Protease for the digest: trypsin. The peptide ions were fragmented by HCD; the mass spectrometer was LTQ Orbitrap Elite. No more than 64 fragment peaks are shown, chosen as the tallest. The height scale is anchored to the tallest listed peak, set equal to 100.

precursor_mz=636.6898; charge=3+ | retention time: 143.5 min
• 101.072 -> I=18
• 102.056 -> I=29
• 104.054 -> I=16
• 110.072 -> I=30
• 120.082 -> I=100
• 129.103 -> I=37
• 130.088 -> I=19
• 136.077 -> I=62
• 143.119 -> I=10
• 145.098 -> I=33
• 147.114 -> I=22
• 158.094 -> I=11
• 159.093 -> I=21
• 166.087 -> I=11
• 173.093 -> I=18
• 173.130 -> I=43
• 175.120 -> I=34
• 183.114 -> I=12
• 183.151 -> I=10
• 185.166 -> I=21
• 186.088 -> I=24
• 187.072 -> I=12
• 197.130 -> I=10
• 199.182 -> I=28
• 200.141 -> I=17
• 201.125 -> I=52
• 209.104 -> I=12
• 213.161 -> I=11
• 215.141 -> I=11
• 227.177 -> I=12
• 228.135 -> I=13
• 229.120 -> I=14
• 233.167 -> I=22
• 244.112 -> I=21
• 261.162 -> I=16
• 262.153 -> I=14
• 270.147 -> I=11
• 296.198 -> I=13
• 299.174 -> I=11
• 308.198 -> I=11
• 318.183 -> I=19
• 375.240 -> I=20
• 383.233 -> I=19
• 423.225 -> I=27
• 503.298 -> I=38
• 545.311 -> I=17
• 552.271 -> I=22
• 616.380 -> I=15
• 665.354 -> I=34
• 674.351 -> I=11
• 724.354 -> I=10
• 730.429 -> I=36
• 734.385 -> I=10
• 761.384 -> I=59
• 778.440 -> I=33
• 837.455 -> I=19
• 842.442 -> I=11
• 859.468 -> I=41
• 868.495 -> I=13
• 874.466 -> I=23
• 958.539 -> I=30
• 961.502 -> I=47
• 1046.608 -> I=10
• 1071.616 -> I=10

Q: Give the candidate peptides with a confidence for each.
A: TAPPLDELLVENIQLSR
Conf.: 99%

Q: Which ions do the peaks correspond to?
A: y7 859.468, y4 503.298, y6 730.429, PPLDEL internal 665.354, y1 175.120, a2 145.098, y8 958.539, immonium E 102.056, PPLD internal 423.225, PPLDE internal 552.271, y3 375.240, b8 837.455, b2 173.093, immonium Q 101.072, y5 616.380, y2 262.153, y15++ 868.495, PPL internal 308.198, y1-NH3 158.094, y7-NH3 842.442, b3 270.147, y9 1071.616, b7 724.354

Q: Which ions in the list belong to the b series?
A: b2, b3, b7 and b8.

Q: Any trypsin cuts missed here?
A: It has none.

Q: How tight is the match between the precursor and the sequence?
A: A theoretical m/z of 636.6861 puts the error at +5.9 ppm.